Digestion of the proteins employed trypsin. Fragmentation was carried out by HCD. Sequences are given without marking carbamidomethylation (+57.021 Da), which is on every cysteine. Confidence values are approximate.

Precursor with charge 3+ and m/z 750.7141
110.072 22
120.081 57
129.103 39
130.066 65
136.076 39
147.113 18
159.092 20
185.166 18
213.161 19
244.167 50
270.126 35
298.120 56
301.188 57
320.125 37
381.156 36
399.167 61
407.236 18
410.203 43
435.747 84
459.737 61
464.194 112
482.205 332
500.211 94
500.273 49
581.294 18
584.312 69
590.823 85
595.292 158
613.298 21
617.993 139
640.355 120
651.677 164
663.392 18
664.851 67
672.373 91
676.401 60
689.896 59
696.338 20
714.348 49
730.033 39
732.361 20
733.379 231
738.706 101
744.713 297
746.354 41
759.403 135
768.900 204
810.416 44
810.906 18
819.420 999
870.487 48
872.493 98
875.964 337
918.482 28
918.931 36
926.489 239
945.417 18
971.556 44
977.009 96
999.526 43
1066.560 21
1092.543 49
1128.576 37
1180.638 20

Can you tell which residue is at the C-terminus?
Lysine, symbol K.

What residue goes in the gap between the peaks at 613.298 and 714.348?
gap=101.050; residue=threonine (T); residue mass=101.048

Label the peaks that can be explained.
819.420: y15++
875.964: y16++
482.205: b4-H2O
744.713: precursor-H2O+++
926.489: y17++
733.379: y13++
768.900: y14++
651.677: y18+++
595.292: b5-H2O
617.993: y17+++
977.009: y18++
500.211: b4
435.747: y8++
664.851: y12++
399.167: b3
676.401: y6
301.188: y3
298.120: b2
244.167: y2
500.273: y9++
714.348: b6
870.487: y8
810.416: y15-H2O++
999.526: y9
136.076: imm(Y)
129.103: y1-H2O
1128.576: y10
381.156: b3-H2O
918.931: b16++
270.126: a2
110.072: imm(H)
613.298: b5
696.338: b6-H2O
159.092: imm(W)
213.161: int VI
810.906: y15-NH3++
407.236: y7++
147.113: y1
185.166: int VI-CO

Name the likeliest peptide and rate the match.
(pyro)-QWTTITAHSLEEGHYVIGPK (confidence 0.99)